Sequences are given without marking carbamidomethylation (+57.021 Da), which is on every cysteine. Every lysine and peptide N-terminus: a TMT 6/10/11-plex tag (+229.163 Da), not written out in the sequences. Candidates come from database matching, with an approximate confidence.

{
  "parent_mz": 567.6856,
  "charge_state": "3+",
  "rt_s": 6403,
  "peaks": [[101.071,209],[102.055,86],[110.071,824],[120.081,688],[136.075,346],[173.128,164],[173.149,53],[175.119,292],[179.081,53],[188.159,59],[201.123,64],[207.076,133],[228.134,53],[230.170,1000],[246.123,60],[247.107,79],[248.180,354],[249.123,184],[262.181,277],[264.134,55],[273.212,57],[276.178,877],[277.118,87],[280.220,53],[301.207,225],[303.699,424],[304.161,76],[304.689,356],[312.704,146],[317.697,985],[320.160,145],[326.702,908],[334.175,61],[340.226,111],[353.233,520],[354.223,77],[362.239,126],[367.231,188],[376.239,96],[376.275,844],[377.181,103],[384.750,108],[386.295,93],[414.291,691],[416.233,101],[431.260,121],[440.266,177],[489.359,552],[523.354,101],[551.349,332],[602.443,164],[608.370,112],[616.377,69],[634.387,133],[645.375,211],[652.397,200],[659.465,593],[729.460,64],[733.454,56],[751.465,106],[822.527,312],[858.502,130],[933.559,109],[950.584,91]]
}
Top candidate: ALHTVQYGLLK, probability 99%
Chemical formula: C74[13C]8H135N17[15N]2O19; Calculated monoisotopic mass: 1700.0391 Da; Error: -2.4 ppm; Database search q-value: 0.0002; Protein match: Nucleoporin NUP188 (Nup188, Q6ZQH8); Residues: 1556-1566; Taxon: Mus musculus; Measured neutral mass: 1700.035 Da; Residues the ladder does not order: none
Assignments: 101.07 = imm(Q); 110.07 = imm(H); 136.08 = imm(Y); 173.13 = TV-CO internal; 201.12 = TV internal; 228.13 = VQ internal; 230.17 = tag ion; 273.21 = a1; 276.18 = b3 2+; 301.21 = b1; 317.70 = b4-H2O 2+; 326.70 = b4 2+; 334.18 = YGL internal; 367.23 = b5-H2O 2+; 376.24 = b5 2+; 376.28 = y1; 386.30 = a2; 414.29 = b2; 431.26 = b6-H2O 2+; 440.27 = b6 2+; 489.36 = y2; 523.35 = a3; 551.35 = b3; 602.44 = y3; 634.39 = b4-H2O; 652.40 = b4; 659.47 = y4; 733.45 = b5-H2O; 751.47 = b5; 822.53 = y5; 933.56 = y6-NH3; 950.58 = y6

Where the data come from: The sample was prepared from Mus musculus. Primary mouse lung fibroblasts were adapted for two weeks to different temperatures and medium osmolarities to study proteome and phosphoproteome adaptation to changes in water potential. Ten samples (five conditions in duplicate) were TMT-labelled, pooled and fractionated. Experimental condition: material: primary lung fibroblasts; tmt channels: control, hypoosmotic, hyperosmotic, low temperature, high temperature (duplicates) mixed in one run. Proteins were subjected to digestion with trypsin. Acquired on Q Exactive with HCD.